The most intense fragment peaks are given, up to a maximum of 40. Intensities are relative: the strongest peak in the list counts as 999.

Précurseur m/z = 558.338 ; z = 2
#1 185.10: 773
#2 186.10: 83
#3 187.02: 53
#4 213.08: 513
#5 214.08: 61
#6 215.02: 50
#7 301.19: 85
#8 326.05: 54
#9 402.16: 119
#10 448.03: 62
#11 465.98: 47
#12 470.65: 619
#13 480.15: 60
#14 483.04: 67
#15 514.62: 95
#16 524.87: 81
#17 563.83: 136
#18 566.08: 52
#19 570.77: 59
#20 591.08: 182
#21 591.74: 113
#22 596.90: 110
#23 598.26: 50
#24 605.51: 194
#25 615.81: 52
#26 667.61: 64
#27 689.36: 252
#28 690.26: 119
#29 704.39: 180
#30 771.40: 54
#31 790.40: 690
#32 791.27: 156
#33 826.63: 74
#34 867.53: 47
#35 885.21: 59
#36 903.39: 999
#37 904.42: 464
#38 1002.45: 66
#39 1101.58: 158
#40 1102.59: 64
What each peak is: 301.19: y3 | 402.16: y4 | 689.36: y7 | 790.40: y8 | 903.39: y9 | 1002.45: y10 | 213.08: b2 | 326.05: b3 | 185.10: a2 | 690.26: y7 isotope | 791.27: y8 isotope | 904.42: y9 isotope
Best candidate: IVITSSITGPK
Confidence: 99%
Chemical formula: C50H90N12O16 | Theoretical neutral mass: 1114.6598 Da | Intensity explained: 59% | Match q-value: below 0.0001 | Protein: 3-oxoacyl-[acyl-carrier-protein] reductase (HMPREF0389_00904, D6GQC9) | Measured neutral mass: 1114.661 Da | Stretches of unproven order: S5-I7, G9-K11

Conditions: organism=Filifactor alocis. The sample: material: cells; medium: fastidious anaerobe agar; time: 3 days; extract: tryptic digest (PreOmics iST). The protease used was trypsin. Spectra from Orbitrap Fusion, fragmentation method HCD. Fragments were measured at unit resolution, so match them within 0.5 m/z.